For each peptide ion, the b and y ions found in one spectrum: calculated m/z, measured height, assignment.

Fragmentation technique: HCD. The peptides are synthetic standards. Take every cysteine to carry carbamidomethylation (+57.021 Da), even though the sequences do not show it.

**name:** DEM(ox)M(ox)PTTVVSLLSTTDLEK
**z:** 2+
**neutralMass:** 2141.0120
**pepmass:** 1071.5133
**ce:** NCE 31
{147.1128, 60} y1,
{245.0768, 50} b2,
{276.1554, 80} y2,
{389.2395, 120} y3,
{392.1122, 1000} b3,
{504.2664, 140} y4,
{539.1476, 470} b4,
{605.3141, 160} y5,
{706.3618, 120} y6,
{793.3938, 540} y7,
{802.4431, 40} y15 2+,
{875.9608, 80} y16 2+,
{906.4778, 320} y8,
{937.3641, 100} b8,
{1036.4326, 30} b9,
{1106.5940, 590} y10,
{1205.6624, 710} y11,
{1304.7307, 290} y12,
{1405.7784, 190} y13,
{1603.8789, 430} y15

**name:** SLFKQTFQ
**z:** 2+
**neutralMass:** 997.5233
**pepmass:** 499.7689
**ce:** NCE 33
{147.0764, 1000} y1,
{201.1234, 652} b2,
{294.1448, 174} y2,
{348.1918, 87} b3,
{523.2511, 87} y4,
{604.3453, 87} b5,
{651.3461, 348} y5,
{705.3930, 304} b6,
{798.4145, 652} y6,
{852.4614, 130} b7

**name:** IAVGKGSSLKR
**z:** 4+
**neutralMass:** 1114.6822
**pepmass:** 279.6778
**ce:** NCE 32
{175.1190, 250} y1,
{185.1284, 10} b2,
{252.1686, 20} y4 2+,
{278.1715, 30} y8 3+,
{295.6847, 30} y5 2+,
{303.2139, 110} y2,
{311.1943, 30} y9 3+,
{324.1954, 100} y6 2+,
{388.2429, 140} y7 2+,
{416.2980, 60} y3,
{416.7536, 310} y8 2+,
{466.2878, 30} y9 2+,
{503.3300, 120} y4,
{590.3621, 130} y5,
{647.3835, 1000} y6,
{775.4785, 10} y7,
{832.4999, 40} y8

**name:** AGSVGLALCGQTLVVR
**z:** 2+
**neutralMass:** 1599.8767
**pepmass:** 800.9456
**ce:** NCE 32
{129.0659, 30} b2,
{175.1190, 160} y1,
{216.0979, 160} b3,
{274.1874, 130} y2,
{315.1663, 30} b4,
{372.1878, 80} b5,
{373.2558, 130} y3,
{466.7527, 20} y8 2+,
{485.2718, 70} b6,
{486.3398, 70} y4,
{556.3090, 80} b7,
{587.3875, 110} y5,
{669.3930, 20} b8,
{715.4461, 60} y6,
{772.4676, 470} y7,
{829.4236, 10} b9,
{932.4982, 960} y8,
{1045.5823, 870} y9,
{1116.6194, 1000} y10,
{1229.7035, 190} y11,
{1286.7250, 550} y12,
{1385.7933, 20} y13

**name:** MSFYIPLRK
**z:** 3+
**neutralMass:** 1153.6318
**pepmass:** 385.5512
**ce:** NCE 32
{219.0798, 50} b2,
{257.1790, 120} y4 2+,
{303.2139, 40} y2,
{366.1482, 70} b3,
{416.2980, 90} y3,
{513.3508, 1000} y4,
{626.4348, 200} y5,
{789.4981, 210} y6

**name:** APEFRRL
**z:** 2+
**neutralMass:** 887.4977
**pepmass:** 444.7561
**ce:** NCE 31
{169.0972, 286} b2,
{288.2030, 143} y2,
{296.1899, 1000} y4 2+,
{298.1397, 143} b3,
{379.2088, 357} b6 2+,
{409.2376, 786} y6 2+,
{601.3093, 71} b5,
{720.4152, 143} y5